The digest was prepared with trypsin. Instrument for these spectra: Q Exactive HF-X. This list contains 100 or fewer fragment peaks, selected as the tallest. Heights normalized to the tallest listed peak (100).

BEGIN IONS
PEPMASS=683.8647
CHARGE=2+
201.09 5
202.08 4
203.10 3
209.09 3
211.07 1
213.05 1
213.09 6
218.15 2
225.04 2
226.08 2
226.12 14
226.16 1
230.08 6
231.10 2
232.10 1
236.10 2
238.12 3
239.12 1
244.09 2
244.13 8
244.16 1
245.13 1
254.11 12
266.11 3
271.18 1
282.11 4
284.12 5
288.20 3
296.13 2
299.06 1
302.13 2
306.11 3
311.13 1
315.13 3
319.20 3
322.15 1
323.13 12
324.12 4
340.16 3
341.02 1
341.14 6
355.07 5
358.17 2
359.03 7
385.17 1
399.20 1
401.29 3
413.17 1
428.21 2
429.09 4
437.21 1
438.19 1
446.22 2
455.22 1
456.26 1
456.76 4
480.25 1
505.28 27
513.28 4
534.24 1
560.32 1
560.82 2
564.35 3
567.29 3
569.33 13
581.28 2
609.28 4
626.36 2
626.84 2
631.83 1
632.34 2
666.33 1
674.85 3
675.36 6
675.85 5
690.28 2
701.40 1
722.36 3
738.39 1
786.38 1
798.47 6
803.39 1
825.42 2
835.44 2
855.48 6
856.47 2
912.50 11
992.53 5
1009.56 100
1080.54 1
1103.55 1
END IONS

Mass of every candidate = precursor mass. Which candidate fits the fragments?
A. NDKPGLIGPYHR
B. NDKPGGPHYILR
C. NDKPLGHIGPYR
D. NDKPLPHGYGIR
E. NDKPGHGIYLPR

Option B.

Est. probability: 0.99
Fragment assignments:
y9: 1009.56
y9(2+): 505.28
y10(2+): 569.33
y8: 912.50
internal DK: 244.13
b2: 230.08
b3-NH3: 341.14
y7: 855.48
y6: 798.47
parent-NH3(2+): 675.36
y9-NH3: 992.53
y8(2+): 456.76
internal PGGPHY: 609.28
a2: 202.08
b3-H2O: 340.16
y4: 564.35
parent-H2O(2+): 674.85
y2: 288.20
y3: 401.29
y11(2+): 626.84
b3: 358.17
y10-NH3(2+): 560.82
y5: 701.40
b8: 803.39
b4: 455.22
b7: 666.33
y2-NH3: 271.18
b4-H2O: 437.21
b4-NH3: 438.19
b2-NH3: 213.05